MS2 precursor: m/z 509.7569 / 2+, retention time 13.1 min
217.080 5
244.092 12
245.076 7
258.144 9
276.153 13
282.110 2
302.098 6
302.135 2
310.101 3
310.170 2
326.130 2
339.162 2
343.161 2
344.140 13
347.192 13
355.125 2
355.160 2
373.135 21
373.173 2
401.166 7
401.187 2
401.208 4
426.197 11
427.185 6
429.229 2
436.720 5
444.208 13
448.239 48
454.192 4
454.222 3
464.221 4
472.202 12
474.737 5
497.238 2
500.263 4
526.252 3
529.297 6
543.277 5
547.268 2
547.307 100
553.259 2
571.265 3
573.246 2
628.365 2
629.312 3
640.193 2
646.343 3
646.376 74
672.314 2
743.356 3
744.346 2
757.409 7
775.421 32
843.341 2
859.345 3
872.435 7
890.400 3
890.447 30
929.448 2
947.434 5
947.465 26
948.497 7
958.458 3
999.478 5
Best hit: AGDEVVTAEK, 99%
Modifications: none
Calculated monoisotopic mass: 1017.4979 Da
Mass error: +1.4 ppm
Backbone bonds with an ion: 8 of 9
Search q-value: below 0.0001
Organism: Caulobacter vibrioides
Order not shown by the fragments: E9-K10
Ions assigned:
217.080  int. DE-CO
244.092  b3
245.076  int. DE
258.144  y2-H2O
276.153  y2
302.098  int. GDE
302.135  int. TAE
347.192  y3
355.125  b4-H2O
373.135  b4
401.166  int. GDEV
436.720  y8-H2O^2
444.208  a5
448.239  y4
454.192  b5-H2O
472.202  b5
529.297  y5-H2O
543.277  a6
547.307  y5
553.259  b6-H2O
571.265  b6
628.365  y6-H2O
646.376  y6
672.314  b7
743.356  b8
757.409  y7-H2O
775.421  y7
872.435  y8-H2O
890.447  y8
929.448  y9-H2O
947.465  y9

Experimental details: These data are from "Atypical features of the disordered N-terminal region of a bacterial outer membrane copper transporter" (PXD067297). Source organism: Caulobacter vibrioides NA1000. Conditions of this sample: strain: NA1000; medium: PYE. Cleaved with trypsin. Data acquired on timsTOF Pro.